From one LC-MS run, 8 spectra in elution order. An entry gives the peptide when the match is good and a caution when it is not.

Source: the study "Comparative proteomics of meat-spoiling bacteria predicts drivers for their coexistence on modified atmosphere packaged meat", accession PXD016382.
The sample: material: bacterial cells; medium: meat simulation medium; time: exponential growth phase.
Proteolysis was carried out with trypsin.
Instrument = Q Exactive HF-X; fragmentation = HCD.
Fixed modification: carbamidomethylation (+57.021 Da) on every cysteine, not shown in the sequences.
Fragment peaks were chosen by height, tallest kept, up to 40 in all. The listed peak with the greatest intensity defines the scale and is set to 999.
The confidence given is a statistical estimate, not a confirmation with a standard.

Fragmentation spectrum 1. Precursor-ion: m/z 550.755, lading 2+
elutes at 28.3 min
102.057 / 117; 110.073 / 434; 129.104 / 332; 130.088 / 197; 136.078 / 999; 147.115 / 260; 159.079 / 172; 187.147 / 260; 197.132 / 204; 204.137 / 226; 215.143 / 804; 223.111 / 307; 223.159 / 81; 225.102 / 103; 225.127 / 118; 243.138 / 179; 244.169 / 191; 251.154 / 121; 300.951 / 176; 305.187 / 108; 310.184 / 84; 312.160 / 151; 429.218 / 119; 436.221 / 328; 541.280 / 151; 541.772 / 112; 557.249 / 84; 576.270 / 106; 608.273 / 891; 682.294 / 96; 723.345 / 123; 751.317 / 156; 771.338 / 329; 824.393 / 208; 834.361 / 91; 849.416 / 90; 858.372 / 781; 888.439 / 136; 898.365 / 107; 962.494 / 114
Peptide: ELSYGDSSSR, probability 90%
Annotated peaks: 436.221: y4 | 608.273: y6 | 771.338: y7 | 858.372: y8 | 243.138: b2 | 225.127: b2-H2O | 312.160: b3-H2O | 102.057: a1 | 215.143: a2 | 136.078: immonium Y

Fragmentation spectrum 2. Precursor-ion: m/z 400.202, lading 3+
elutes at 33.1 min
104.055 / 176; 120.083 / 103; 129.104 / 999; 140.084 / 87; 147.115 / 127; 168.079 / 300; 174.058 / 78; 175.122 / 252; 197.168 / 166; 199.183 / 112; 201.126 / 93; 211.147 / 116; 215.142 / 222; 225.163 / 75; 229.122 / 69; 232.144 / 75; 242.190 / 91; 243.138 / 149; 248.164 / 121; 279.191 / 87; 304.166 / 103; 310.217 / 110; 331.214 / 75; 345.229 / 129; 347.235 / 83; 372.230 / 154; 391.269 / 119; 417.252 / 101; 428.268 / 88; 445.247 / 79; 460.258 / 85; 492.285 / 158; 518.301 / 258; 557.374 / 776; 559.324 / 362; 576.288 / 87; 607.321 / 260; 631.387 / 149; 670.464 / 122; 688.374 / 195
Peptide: KTSGAMMM[Oxidation]LGR, probability 40%; else KTSGAMM[Oxidation]MLGR, probability 25%; else KTSGAM[Oxidation]MMLGR, probability 20%
The site of the modification is ambiguous.
Annotated peaks (top candidate): 175.122: y1 | 232.144: y2 | 345.229: y3 | 445.247: b5 | 576.288: b6 | 428.268: y4-CH4SO | 417.252: a5 | 104.055: immonium M

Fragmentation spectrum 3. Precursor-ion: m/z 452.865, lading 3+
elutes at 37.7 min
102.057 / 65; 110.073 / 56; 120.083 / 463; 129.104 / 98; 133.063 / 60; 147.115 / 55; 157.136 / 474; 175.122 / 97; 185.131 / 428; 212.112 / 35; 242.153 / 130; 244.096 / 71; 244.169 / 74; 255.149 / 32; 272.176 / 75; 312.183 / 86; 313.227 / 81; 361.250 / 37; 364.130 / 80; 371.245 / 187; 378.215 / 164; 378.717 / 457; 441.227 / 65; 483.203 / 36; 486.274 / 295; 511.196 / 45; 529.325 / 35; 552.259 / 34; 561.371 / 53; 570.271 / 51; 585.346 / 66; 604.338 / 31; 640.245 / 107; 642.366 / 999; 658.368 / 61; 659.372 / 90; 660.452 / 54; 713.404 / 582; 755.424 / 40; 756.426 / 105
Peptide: [Gln->pyro-Glu]-QDHFEFEEHR, probability 99%
Annotated peaks: 175.122: y1 | 312.183: y2 | 441.227: y3 | 570.271: y4 | 364.130: b3 | 511.196: b4 | 640.245: b5 | 212.112: y3-H2O++ | 552.259: y4-H2O | 483.203: a4 | 102.057: immonium E | 110.073: immonium H | 120.083: immonium F

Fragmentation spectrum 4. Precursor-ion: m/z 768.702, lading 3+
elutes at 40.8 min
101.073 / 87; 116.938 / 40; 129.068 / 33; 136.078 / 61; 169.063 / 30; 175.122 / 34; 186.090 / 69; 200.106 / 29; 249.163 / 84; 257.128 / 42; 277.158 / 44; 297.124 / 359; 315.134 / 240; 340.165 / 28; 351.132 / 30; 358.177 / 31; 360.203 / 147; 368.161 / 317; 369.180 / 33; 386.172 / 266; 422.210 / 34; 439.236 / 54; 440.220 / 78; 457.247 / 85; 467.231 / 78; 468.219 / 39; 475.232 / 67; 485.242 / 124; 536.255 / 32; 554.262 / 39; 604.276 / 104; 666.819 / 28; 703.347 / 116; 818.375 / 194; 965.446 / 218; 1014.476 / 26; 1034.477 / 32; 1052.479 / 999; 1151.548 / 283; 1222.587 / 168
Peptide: YLAGASAQYESEVVYHNM[Oxidation]QK, probability 60%
Annotated peaks: 422.210: y3 | 536.255: y4 | 468.219: y7++ | 1014.476: y18++ | 277.158: b2 | 249.163: a2 | 101.073: immonium Q | 136.078: immonium Y

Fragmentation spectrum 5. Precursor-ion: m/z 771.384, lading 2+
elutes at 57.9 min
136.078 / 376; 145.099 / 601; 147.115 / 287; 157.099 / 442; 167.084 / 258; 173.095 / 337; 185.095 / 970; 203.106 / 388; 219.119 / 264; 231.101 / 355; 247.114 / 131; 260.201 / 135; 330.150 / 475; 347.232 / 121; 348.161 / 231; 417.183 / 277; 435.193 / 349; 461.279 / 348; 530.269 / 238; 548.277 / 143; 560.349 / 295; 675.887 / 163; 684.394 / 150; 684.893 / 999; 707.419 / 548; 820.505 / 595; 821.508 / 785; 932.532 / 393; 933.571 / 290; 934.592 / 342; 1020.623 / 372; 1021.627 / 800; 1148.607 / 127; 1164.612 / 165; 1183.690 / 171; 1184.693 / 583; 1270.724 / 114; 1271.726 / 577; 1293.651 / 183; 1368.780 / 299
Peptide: M[Oxidation]VM[Oxidation]TDPIADFLTR, probability 90%
Annotated peaks: 932.532: y8 | 1148.607: y10 | 247.114: b2 | 330.150: b3-CH4SO | 219.119: a2

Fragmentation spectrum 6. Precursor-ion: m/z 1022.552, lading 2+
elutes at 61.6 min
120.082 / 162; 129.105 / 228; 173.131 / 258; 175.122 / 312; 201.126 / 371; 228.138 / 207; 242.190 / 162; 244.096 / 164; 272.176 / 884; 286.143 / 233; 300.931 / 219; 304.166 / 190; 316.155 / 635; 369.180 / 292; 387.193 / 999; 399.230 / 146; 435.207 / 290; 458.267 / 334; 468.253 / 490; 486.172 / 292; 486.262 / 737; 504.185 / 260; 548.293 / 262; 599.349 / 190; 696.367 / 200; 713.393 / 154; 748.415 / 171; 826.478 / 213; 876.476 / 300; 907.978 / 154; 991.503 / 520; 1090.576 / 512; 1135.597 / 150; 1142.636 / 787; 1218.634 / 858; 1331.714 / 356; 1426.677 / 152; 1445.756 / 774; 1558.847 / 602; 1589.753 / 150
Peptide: SLDAVINIQVDQSLLMER, probability 99%
Annotated peaks: 175.122: y1 | 304.166: y2 | 435.207: y3 | 548.293: y4 | 748.415: y6 | 876.476: y7 | 991.503: y8 | 1090.576: y9 | 1218.634: y10 | 1331.714: y11 | 1445.756: y12 | 1558.847: y13 | 201.126: b2 | 316.155: b3 | 387.193: b4 | 486.262: b5 | 599.349: b6 | 713.393: b7 | 826.478: b8 | 369.180: b4-H2O | 468.253: b5-H2O | 696.367: b7-NH3 | 173.131: a2 | 458.267: a5 | 228.138: int IN | 244.096: int DQ | 286.143: int DAV | 399.230: int LDAV

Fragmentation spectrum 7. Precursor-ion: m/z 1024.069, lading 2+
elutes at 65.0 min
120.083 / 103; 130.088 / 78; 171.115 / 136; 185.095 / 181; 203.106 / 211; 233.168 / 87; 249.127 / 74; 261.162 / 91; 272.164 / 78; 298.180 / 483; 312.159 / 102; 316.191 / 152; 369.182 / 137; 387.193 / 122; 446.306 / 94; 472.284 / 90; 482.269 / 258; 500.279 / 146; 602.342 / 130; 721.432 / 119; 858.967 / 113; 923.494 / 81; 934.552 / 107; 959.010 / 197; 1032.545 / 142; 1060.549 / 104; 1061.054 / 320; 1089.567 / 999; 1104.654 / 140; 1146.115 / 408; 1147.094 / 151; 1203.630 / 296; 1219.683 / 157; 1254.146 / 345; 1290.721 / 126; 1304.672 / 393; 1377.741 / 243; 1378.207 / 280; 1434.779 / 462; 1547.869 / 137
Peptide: AVESLLGSADGLNVFQSIVK, probability 99%
Annotated peaks: 446.306: y4 | 721.432: y6 | 934.552: y8 | 1104.654: y10 | 1219.683: y11 | 1290.721: y12 | 1377.741: y13 | 1434.779: y14 | 1547.869: y15 | 171.115: b2 | 387.193: b4 | 500.279: b5 | 130.088: y1-NH3 | 369.182: b4-H2O | 482.269: b5-H2O | 272.164: a3 | 472.284: a5 | 120.083: immonium F

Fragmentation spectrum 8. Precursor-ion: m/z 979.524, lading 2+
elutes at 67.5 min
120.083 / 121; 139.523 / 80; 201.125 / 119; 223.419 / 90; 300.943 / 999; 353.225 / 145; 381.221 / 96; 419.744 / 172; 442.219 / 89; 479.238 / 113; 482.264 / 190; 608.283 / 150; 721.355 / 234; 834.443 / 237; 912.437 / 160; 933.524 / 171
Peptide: [Gln->pyro-Glu]-QGVITTEEALVLLENM[Oxidation]AK, probability 90%
Annotated peaks: 479.238: y4 | 608.283: y5 | 721.355: y6 | 834.443: y7 | 933.524: y8 | 381.221: b4 | 482.264: b5 | 912.437: b9 | 201.125: y2-NH3